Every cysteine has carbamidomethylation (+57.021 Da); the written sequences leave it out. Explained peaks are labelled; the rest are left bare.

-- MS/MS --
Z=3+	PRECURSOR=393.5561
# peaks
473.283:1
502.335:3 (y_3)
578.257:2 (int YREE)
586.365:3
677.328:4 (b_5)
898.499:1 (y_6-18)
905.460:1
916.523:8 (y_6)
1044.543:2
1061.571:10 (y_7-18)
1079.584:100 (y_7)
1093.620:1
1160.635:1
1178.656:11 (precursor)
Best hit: VYREELK(hib)R
Confidence: weak, 40%
Close rivals: another sequence or form - weak, 60%
Measured neutral mass: 1177.646 Da

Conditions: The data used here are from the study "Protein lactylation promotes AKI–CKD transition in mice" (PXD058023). The biological source of the sample is Mus musculus. Recorded for this sample: material: kidney. enzyme=trypsin. Note that the instrument was timsTOF Pro. Processing: isotope clusters collapsed and converted to charge 1; other peaks left as measured.